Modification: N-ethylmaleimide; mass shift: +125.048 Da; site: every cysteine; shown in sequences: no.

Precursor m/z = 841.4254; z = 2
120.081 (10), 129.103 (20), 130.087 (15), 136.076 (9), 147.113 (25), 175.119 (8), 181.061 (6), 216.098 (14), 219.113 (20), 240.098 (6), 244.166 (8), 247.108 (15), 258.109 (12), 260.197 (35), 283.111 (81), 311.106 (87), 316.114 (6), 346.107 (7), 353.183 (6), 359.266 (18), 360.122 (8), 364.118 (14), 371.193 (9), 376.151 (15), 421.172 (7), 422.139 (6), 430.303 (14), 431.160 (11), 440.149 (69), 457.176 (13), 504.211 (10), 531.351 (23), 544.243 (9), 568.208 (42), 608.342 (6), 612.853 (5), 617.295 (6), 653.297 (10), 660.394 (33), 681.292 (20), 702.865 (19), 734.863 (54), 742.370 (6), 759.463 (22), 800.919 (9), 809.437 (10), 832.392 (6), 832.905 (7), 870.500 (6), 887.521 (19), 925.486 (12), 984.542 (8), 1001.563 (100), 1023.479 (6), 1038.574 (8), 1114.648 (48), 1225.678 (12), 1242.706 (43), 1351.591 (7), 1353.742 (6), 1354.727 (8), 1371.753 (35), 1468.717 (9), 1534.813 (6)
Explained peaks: y1 (147.11) | y2 (260.20) | y3 (359.27) | y4 (430.30) | y5 (531.35) | y6 (660.39) | y7 (759.46) | y8 (887.52) | y9 (1001.56) | y10 (1114.65) | y11 (1242.71) | y12 (1371.75) | y13 (1534.81) | b2 (311.11) | b3 (440.15) | b4 (568.21) | b5 (681.29) | y1-H2O (129.10) | y1-NH3 (130.09) | y8-NH3 (870.50) | y9-NH3 (984.54) | y11-NH3 (1225.68) | y11-H2O²⁺ (612.85) | y12-H2O (1353.74) | y12-NH3 (1354.73) | b2-CH4SO (247.11) | b3-CH4SO (376.15) | b3-H2O (422.14) | b4-CH4SO (504.21) | b5-CH4SO (617.30) | a2 (283.11) | a5 (653.30) | internal EQ-H2O (240.10) | internal EQ (258.11) | internal EQI-H2O (353.18) | internal EQI (371.19) | internal YEQ (421.17) | imm Y (136.08)
Assignment: M(+15.99)YEQINQVETAVLK
Confidence: 99%
Competing matches: n/a
Theoretical neutral mass: 1680.8393 Da; Error: -1.8 ppm; Protein match: Titin (clone 1.14, B7Z0I8); Residues: 2144-2157; Protein's organism: Drosophila melanogaster; Precursor neutral mass: 1680.836 Da; Order not fixed by the main ion series: none
Further peaks fit a co-eluting peptide: SQPDM(+15.99)AIM(+15.99)AVNTFVK, charge 2, m/z 842.41; its peaks: b2 (216.10) | y5 (608.34) | y8 (925.49) | y9 (1038.57) | y13 (1468.72)

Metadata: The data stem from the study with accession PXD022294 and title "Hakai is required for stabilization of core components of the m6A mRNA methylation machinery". The sample derives from Drosophila melanogaster. Sample details: strain: S2R+; material: cells; genotype: control knockdown (lacZ dsRNA). Proteolysis was carried out with trypsin. MS/MS on Q Exactive Plus, fragmentation by HCD.